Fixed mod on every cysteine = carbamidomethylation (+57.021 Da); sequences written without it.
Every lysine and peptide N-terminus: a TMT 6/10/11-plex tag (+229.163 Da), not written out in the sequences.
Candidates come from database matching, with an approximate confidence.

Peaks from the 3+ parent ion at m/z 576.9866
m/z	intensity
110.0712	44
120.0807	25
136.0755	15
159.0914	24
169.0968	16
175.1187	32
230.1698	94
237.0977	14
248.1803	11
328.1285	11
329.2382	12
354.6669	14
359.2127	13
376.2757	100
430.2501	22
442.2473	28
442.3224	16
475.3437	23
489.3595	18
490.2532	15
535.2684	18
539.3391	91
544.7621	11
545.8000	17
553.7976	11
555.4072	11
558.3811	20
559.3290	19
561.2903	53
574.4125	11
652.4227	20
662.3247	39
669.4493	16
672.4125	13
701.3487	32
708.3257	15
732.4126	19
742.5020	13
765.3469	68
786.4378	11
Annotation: 376.28 -> y1 +K, 539.34 -> y2 +Y, 652.42 -> y3 +I, 359.21 -> b1 +E, 430.25 -> b2 +A, 561.29 -> b3 +M, 708.33 -> b4 +M[Oxidation], 765.35 -> b5 +G, 701.35 -> b5-CH4SO, 136.08 -> immonium Y, 230.17 -> whole tag
Best candidate: EAMM[Oxidation]GLAQIYK
P(correct): 0.55
Other candidates: EAMM[Oxidation]GLAQLYK (confidence 0.45)
Leucine and isoleucine cannot be told apart here.

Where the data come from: Sample organism: Sus scrofa domesticus. Sample conditions: material: lung tissue; tmt mix: control and hydrogen sulfide inhalation lung samples; fraction: fraction 4. enzyme=trypsin. Fragmentation was carried out by HCD, with Orbitrap Fusion Lumos as the instrument.